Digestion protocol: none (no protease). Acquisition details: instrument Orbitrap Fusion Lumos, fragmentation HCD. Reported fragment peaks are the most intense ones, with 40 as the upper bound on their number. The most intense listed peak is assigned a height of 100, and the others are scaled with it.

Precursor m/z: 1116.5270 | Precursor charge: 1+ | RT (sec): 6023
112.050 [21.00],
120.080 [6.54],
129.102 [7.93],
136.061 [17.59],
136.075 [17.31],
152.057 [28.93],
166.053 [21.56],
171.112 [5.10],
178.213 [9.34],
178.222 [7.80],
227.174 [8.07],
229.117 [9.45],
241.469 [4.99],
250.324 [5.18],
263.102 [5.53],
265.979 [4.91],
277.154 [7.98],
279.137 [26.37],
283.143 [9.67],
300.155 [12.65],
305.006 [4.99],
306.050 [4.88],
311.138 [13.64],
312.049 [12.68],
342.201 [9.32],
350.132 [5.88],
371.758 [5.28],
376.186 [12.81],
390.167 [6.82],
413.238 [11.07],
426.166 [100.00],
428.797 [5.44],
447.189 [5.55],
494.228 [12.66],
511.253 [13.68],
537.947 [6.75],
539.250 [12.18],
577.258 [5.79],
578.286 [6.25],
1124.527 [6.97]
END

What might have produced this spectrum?
1) YFDLLGELM(ox) - 99%

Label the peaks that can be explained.
m/z 120.08: immonium F
m/z 136.08: immonium Y
m/z 166.05: y1
m/z 171.11: int LG
m/z 227.17: int LL
m/z 229.12: int DL
m/z 263.10: int FD
m/z 279.14: y2
m/z 283.14: a2
m/z 300.16: int LGE
m/z 311.14: b2
m/z 342.20: int DLL
m/z 376.19: int FDL
m/z 390.17: y3-H2O
m/z 413.24: int LLGE
m/z 426.17: b3
m/z 447.19: y4-H2O
m/z 511.25: a4
m/z 539.25: b4
m/z 578.29: y5

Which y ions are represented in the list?
y1, y2 and y5.

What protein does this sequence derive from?
Short transient receptor potential channel 4-associated protein (TRPC4AP, Q8TEL6), residues 582 to 590.

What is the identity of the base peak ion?
Peak at m/z 426.166, assigned b3: the first 3 residues (YFD), charge 1+.

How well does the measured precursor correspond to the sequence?
The theoretical m/z is 1116.5282, which gives an error of -1.1 ppm.